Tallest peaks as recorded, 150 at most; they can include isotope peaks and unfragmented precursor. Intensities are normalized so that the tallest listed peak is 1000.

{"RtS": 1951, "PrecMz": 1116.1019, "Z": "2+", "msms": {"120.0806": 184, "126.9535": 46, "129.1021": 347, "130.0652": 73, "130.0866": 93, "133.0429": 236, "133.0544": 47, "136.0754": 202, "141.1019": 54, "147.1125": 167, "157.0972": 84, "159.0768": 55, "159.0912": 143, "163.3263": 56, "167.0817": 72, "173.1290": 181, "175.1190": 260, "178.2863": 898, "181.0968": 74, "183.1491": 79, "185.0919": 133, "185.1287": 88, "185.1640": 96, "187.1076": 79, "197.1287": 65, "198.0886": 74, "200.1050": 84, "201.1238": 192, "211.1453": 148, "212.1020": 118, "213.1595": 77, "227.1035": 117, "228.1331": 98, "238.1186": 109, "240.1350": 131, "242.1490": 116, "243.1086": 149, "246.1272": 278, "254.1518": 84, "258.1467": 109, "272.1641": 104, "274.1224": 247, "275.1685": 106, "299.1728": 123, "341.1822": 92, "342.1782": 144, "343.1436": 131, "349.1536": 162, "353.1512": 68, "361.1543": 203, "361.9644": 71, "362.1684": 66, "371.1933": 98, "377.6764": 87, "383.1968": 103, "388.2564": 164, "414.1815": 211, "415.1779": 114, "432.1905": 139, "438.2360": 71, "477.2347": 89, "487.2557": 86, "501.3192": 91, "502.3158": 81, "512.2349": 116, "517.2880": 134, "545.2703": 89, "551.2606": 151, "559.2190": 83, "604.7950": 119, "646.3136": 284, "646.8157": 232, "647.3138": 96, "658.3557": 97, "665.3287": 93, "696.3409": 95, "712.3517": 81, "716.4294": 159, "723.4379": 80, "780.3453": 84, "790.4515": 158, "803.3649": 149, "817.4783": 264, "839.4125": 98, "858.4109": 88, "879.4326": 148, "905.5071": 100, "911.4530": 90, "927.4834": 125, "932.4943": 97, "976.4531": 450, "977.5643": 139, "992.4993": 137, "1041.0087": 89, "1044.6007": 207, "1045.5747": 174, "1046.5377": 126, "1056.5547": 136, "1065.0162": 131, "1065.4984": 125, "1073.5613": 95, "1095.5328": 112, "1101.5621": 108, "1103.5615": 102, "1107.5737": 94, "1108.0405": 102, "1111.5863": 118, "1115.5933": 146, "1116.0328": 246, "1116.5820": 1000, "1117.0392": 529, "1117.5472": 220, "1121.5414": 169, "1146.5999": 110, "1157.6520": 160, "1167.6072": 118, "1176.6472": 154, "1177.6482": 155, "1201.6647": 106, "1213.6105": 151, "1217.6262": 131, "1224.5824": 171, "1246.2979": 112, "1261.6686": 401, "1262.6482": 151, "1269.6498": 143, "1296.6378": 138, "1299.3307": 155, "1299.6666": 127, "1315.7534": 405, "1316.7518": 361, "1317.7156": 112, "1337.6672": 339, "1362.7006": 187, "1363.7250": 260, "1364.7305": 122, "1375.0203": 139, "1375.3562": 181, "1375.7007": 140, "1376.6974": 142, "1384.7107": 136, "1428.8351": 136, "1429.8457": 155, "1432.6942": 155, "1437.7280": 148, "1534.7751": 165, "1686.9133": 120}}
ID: C(+57.02)LSALEELGTLQVTSQILQK
Estimated probability: 0.99
Molecular formula: C96H167N25O33S | Theoretical neutral mass: 2230.1879 Da | Mass error: +0.6 ppm | Explained intensity: 20% | Bonds covered: 12 of 19 | Protein: Hepatoma-derived growth factor-related protein 2 (Hdgfl2, Q3UMU9) | Protein's organism: Mus musculus | Precursor neutral mass: 2230.189 Da | Order not shown by the fragments: C1-L2, G9-L11, Q12-V13, S15-I17
Peak labels:
ion	m/z
y12	1315.7534
y12 M+1	1316.7518
y1-H2O	129.1021
a2	246.1272
y7	817.4783
b2	274.1224
a1	133.0429
b4-H2O	414.1815
y9	1044.6007
b3	361.1543
y1	147.1125
y3	388.2564
y6	716.4294
y13 M+1	1429.8457
b7	803.3649
b4	432.1905
y13	1428.8351
b3-H2O	343.1436
y15	1686.9133
y2-NH3	258.1467
y2	275.1685
p-NH3++	1107.5737
y1-NH3	130.0866
b5	545.2703

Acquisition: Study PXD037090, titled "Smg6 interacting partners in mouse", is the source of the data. organism=Mus musculus. Conditions of this sample: material: chromatoid body from testis; genotype: control (Smg6 floxed, Ngn3-Cre negative); extract: DDX4 immunoprecipitation (chromatoid body isolation). Digestion protease: trypsin. Spectra were recorded on LTQ Orbitrap Elite using HCD fragmentation.